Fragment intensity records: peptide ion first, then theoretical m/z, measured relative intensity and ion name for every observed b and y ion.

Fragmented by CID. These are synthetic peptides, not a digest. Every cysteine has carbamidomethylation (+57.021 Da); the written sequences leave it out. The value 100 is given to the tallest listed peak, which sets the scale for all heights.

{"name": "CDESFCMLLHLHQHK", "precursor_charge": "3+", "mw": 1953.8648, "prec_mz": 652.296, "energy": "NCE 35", "productMz": [276.065, 284.172, 331.690, 400.220, 405.107, 412.230, 456.762, 492.139, 513.304, 549.289, 578.824, 639.208, 658.839, 662.373, 732.374, 772.328, 775.890, 799.239, 836.357, 840.411, 897.924, 904.887, 912.516, 930.279, 1025.600, 1043.363, 1156.447], "intensity": [16, 3, 3, 5, 21, 3, 7, 8, 4, 13, 12, 7, 9, 4, 40, 4, 80, 7, 6, 100, 27, 23, 6, 3, 3, 3, 3], "label": ["b2", "y2", "y5++", "y6++", "b3", "y3", "y7++", "b4", "y8++", "y4", "y9++", "b5", "y10++", "y5", "y11++", "b12++", "y12++", "b6", "b13++", "y13++", "y14++", "b14++", "y7", "b7", "y8", "b8", "b9"]}

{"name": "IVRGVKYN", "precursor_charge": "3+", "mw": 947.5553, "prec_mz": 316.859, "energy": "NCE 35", "productMz": [185.134, 213.160, 296.124, 369.261, 408.758, 418.243, 424.219], "intensity": [6, 2, 11, 32, 4, 100, 2], "label": ["b3++", "b2", "y2", "b3", "b7++", "y7++", "y3"]}

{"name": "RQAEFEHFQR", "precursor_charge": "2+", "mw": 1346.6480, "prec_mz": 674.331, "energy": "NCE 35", "productMz": [285.167, 303.178, 356.204, 432.212, 450.246, 485.247, 523.246, 532.251, 587.305, 596.281, 632.315, 716.347, 761.358, 863.416, 898.417, 992.458, 1045.485, 1063.496, 1173.544, 1191.554], "intensity": [4, 3, 3, 2, 24, 23, 6, 5, 100, 5, 7, 5, 62, 31, 18, 4, 13, 14, 23, 26], "label": ["b2", "y2", "b3", "y6++", "y3", "b4", "b8++", "y8++", "y4", "y9++", "b5", "y5", "b6", "y6", "b7", "y7", "b8", "y8", "b9", "y9"]}

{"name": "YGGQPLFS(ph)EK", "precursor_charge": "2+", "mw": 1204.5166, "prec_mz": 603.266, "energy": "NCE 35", "productMz": [221.092, 276.155, 278.114, 400.683, 406.172, 443.154, 464.712, 493.223, 503.225, 521.734, 590.222, 616.309, 703.306, 763.377, 800.359, 928.418, 930.376, 985.439, 1042.460, 1059.418], "intensity": [17, 6, 8, 2, 53, 18, 2, 7, 6, 5, 17, 8, 16, 13, 100, 2, 1, 6, 5, 3], "label": ["b2", "y2", "b3", "y6++", "b4", "y3", "y7++", "y8++", "b5", "y9++", "y4", "b6", "y5", "b7", "y6", "y7", "b8", "y8", "y9", "b9"]}

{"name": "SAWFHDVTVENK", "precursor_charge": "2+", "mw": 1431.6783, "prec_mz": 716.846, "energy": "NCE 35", "productMz": [261.156, 345.156, 372.659, 390.198, 471.238, 489.267, 492.224, 544.772, 586.772, 590.314, 629.283, 637.812, 643.794, 673.330, 689.383, 744.310, 804.410, 843.378, 941.469, 944.426, 1043.495, 1088.537, 1172.537, 1274.616, 1286.580], "intensity": [17, 19, 17, 10, 24, 12, 10, 34, 4, 26, 37, 97, 2, 12, 31, 21, 56, 29, 100, 14, 17, 44, 42, 5, 10], "label": ["y2", "b3", "b6++", "y3", "y8++", "y4", "b4", "y9++", "b10++", "y5", "b5", "y10++", "b11++", "y11++", "y6", "b6", "y7", "b7", "y8", "b8", "b9", "y9", "b10", "y10", "b11"]}

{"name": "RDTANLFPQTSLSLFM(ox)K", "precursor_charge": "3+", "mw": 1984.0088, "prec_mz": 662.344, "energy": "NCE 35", "productMz": [272.135, 373.183, 377.712, 409.711, 421.228, 441.217, 444.220, 458.238, 522.267, 535.781, 554.301, 558.263, 572.791, 584.308, 616.307, 641.333, 671.347, 672.849, 714.384, 716.365, 754.417, 771.405, 806.924, 818.416, 841.449, 846.441, 857.448, 914.961, 915.468, 942.496, 1070.555, 1167.608], "intensity": [4, 2, 2, 5, 2, 4, 3, 27, 16, 73, 2, 6, 10, 28, 19, 77, 5, 4, 3, 4, 4, 15, 4, 16, 4, 2, 6, 23, 100, 2, 21, 3], "label": ["b2", "b3", "y6++", "b7++", "y7++", "y3", "b4", "b8++", "b9++", "y9++", "y4", "b5", "b10++", "y10++", "b11++", "y5", "b6", "b12++", "y12++", "b13++", "y6", "y13++", "y14++", "b7", "y7", "b15++", "y15++", "y16++", "b8", "y8", "y9", "y10"]}

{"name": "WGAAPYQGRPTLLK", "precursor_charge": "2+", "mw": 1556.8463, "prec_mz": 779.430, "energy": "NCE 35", "productMz": [244.108, 260.197, 373.281, 456.785, 474.329, 483.235, 494.243, 538.317, 542.770, 571.381, 586.843, 593.294, 622.362, 646.298, 649.836, 657.880, 686.391, 706.378, 727.482, 831.378, 912.562, 987.480, 1075.626, 1185.580, 1298.664, 1314.753, 1411.748], "intensity": [2, 14, 22, 1, 1, 2, 2, 9, 2, 7, 2, 100, 3, 5, 25, 6, 5, 7, 11, 2, 5, 39, 38, 23, 16, 1, 25], "label": ["b2", "y2", "y3", "y8++", "y4", "b5", "b9++", "y9++", "b10++", "y5", "y10++", "b11++", "y11++", "b6", "b12++", "y12++", "y13++", "b13++", "y6", "b8", "y8", "b9", "y9", "b11", "b12", "y12", "b13"]}

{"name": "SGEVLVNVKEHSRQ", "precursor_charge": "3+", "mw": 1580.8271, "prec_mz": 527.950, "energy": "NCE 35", "productMz": [274.103, 328.659, 373.172, 390.210, 392.707, 442.241, 463.769, 486.256, 499.262, 548.797, 585.324, 596.820, 605.339, 654.873, 718.386, 719.394, 747.905, 784.406], "intensity": [18, 2, 12, 3, 2, 5, 1, 8, 37, 46, 3, 12, 100, 68, 3, 43, 15, 2], "label": ["b3", "y5++", "b4", "y3", "y6++", "y7++", "b9++", "b5", "y8++", "y9++", "b6", "b11++", "y10++", "y11++", "b13++", "y12++", "y13++", "y6"]}

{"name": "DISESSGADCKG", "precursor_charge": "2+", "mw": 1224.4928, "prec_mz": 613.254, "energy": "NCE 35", "productMz": [204.134, 229.118, 304.129, 316.150, 364.165, 445.193, 455.682, 479.192, 499.198, 532.225, 550.229, 555.740, 575.738, 607.250, 619.257, 676.278, 694.282, 747.316, 781.315, 862.342, 910.357, 997.389, 1022.373], "intensity": [6, 27, 6, 15, 27, 15, 9, 42, 82, 36, 24, 55, 100, 30, 6, 12, 36, 30, 58, 18, 30, 94, 18], "label": ["y2", "b2", "y6++", "b3", "y3", "b4", "y9++", "y4", "y10++", "b5", "y5", "y11++", "b11++", "y6", "b6", "b7", "y7", "b8", "y8", "b9", "y9", "y10", "b10"]}

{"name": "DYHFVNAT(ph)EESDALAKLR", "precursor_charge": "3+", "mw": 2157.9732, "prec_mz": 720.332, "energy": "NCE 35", "productMz": [244.171, 279.098, 288.203, 300.713, 336.232, 393.745, 416.298, 424.190, 437.261, 487.335, 501.783, 514.697, 563.225, 566.304, 579.219, 600.419, 643.740, 656.811, 662.293, 671.456, 687.256, 692.329, 744.769, 749.351, 776.336, 780.288, 786.483, 798.885, 836.830, 847.373, 872.419, 873.515, 936.396, 940.949, 992.938, 1002.558, 1022.480, 1028.387, 1131.600, 1286.473, 1312.614, 1488.531], "intensity": [9, 2, 11, 7, 19, 6, 56, 4, 19, 31, 13, 4, 26, 22, 7, 28, 20, 30, 39, 74, 20, 59, 4, 43, 7, 2, 7, 26, 4, 13, 100, 30, 4, 19, 9, 11, 4, 4, 2, 4, 2, 4], "label": ["y4++", "b2", "y2", "y5++", "y6++", "y7++", "y3", "b7++", "y8++", "y4", "y9++", "b8++", "b4", "y10++", "b9++", "y5", "b10++", "y11++", "b5", "y6", "b11++", "y12++", "b12++", "y13++", "b6", "b13++", "y7", "y14++", "b14++", "b7", "y15++", "y8", "b16++", "y16++", "b17++", "y9", "y17++", "b8", "y10", "b10", "y11", "b12"]}

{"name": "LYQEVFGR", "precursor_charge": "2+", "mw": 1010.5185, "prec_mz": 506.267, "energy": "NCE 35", "productMz": [175.119, 232.140, 239.642, 277.155, 368.193, 379.209, 405.213, 449.725, 478.277, 534.256, 607.320, 633.324, 735.378, 780.393, 837.414, 898.442], "intensity": [2, 18, 1, 33, 37, 46, 19, 13, 27, 12, 51, 18, 100, 8, 2, 4], "label": ["y1", "y2", "y4++", "b2", "y6++", "y3", "b3", "y7++", "y4", "b4", "y5", "b5", "y6", "b6", "b7", "y7"]}

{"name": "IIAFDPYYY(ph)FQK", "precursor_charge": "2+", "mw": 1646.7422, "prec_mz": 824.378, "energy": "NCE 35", "productMz": [298.213, 422.240, 445.281, 544.728, 560.308, 602.242, 665.269, 675.776, 711.294, 767.836, 983.487, 991.396, 1088.449, 1203.476, 1226.517, 1350.544, 1373.585, 1421.581, 1501.644], "intensity": [10, 3, 5, 12, 24, 7, 8, 5, 38, 6, 5, 5, 100, 48, 4, 21, 2, 27, 3], "label": ["b3", "y3", "b4", "y7++", "b5", "y8++", "y4", "y9++", "y10++", "y11++", "b8", "y6", "y7", "y8", "b9", "y9", "b10", "y10", "b11"]}